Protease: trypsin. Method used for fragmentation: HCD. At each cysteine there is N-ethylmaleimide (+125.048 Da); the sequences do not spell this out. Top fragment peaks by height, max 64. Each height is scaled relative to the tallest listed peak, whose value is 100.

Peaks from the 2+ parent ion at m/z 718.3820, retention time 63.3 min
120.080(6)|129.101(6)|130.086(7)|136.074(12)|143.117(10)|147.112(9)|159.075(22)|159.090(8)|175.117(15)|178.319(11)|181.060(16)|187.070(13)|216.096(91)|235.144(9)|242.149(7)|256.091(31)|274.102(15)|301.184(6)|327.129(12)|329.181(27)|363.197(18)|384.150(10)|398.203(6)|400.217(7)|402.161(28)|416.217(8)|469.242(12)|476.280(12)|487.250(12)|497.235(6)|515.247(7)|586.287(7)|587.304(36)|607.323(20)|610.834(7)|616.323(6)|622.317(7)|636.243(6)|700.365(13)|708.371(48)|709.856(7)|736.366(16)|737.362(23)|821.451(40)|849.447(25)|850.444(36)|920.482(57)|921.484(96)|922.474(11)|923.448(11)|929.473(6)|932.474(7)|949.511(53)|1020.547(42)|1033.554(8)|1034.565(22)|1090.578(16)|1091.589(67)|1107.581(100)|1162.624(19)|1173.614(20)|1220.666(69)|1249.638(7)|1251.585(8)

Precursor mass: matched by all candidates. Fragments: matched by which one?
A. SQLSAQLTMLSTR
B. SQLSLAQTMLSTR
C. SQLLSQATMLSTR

The peptide is SQLSAQLTMLSTR (A).

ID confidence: 99%
Annotated peaks:
175.12	y(1)
363.20	y(3)
476.28	y(4)
607.32	y(5)
708.37	y(6)
821.45	y(7)
949.51	y(8)
1020.55	y(9)
1107.58	y(10)
1220.67	y(11)
610.83	y(11)²⁺
216.10	b(2)
329.18	b(3)
416.22	b(4)
487.25	b(5)
932.47	y(8)-NH3
398.20	b(4)-H2O
469.24	b(5)-H2O
301.18	a(3)
159.08	int SA
242.15	int QL
400.22	int QLSA